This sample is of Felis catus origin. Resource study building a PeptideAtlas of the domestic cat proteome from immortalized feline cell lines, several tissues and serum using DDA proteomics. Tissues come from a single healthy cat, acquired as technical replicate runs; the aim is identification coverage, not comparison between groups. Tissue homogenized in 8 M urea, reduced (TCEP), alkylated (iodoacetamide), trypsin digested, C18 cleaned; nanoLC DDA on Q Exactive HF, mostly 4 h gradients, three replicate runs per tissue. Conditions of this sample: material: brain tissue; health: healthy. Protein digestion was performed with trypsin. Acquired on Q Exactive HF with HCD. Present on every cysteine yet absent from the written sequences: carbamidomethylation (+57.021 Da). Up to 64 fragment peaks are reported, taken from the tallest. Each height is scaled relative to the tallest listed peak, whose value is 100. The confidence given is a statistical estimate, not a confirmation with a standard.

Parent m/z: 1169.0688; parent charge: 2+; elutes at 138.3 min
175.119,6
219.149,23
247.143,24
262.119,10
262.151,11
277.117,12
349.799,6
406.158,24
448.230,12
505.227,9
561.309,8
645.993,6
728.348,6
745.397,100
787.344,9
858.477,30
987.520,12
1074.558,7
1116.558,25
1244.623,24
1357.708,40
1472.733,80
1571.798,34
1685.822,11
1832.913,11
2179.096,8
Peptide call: VFEEFNVDLQEELPSLWSR (0.99)
Elemental formula: C107H157N25O34 | Backbone bonds with an ion: 14 of 18 | Precursor neutral mass: 2336.123 Da
Peak labels: y6 at 745.40 | y12 at 1472.73 | y11 at 1357.71 | y13 at 1571.80 | y7 at 858.48 | y9 at 1116.56 | b2 at 247.14 | internal FEE at 406.16 | y10 at 1244.62 | a2 at 219.15 | y8 at 987.52 | y3 at 448.23 | internal FE at 277.12 | y15 at 1832.91 | y2 at 262.15 | internal FN at 262.12 | b4 at 505.23 | y4 at 561.31 | y12-17^2+ at 728.35 | y1 at 175.12